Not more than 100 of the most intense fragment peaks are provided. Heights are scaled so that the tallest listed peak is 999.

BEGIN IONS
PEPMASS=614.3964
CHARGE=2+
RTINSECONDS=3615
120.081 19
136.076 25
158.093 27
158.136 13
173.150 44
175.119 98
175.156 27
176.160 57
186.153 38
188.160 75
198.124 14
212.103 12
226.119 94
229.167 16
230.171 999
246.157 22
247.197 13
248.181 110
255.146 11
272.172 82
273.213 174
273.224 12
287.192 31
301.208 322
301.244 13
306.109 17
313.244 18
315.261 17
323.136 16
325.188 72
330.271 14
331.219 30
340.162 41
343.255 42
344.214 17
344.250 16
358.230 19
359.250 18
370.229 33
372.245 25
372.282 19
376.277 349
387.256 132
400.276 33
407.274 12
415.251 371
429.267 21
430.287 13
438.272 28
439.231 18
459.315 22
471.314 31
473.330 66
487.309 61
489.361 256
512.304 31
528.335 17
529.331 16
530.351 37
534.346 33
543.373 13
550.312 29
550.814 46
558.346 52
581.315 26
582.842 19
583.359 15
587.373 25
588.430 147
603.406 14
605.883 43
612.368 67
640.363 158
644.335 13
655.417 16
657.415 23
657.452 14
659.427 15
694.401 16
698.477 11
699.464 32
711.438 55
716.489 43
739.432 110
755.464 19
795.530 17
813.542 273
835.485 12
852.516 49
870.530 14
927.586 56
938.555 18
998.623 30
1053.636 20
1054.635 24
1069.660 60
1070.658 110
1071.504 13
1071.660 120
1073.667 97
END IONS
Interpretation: (tmt)-ANPQVLK(tmt) - secure
Mods: a TMT 6/10/11-plex tag on the N-terminus and a TMT 6/10/11-plex tag on K7; Formula: C50[13C]8H100N12[15N]2O14; Calculated monoisotopic mass: 1226.7753 Da; Error: +2.4 ppm; Cleavages seen: 6 of 6; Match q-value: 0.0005; From protein: Isoform 1 of Serine/threonine-protein phosphatase 2A 56 kDa regulatory subunit gamma isoform (Ppp2r5c, Q60996-2); Order taken from the database: none
Fragment matches: 230.171 (tag ion); 415.251 (b2); 376.277 (y1); 301.208 (b1); 813.542 (y5); 489.361 (y2); 273.213 (a1); 640.363 (b4); 588.430 (y3); 387.256 (a2); 739.432 (b5); 226.119 (int(PQ)); 325.188 (int(PQV)); 612.368 (a4); 927.586 (y6); 711.438 (a5); 852.516 (b6); 605.883 (precursor-NH3 2+); 716.489 (y4); 340.162 (int(NPQ)); 699.464 (y4-NH3); 512.304 (b3); 438.272 (int(PQVL)); 439.231 (int(NPQV)); 359.250 (y1-NH3); 198.124 (int(PQ-CO)); 407.274 (y5 2+); 212.103 (int(NP)); 835.485 (b6-NH3); 698.477 (y4-H2O)

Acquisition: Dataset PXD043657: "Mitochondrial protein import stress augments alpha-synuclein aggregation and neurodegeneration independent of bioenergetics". Sample from Mus musculus. Sample details: material: spinal cord, Triton X-100 insoluble fraction; extract: 0.5% Triton X-100 insoluble fraction. Proteins were digested with trypsin. Instrument: Orbitrap Fusion Lumos.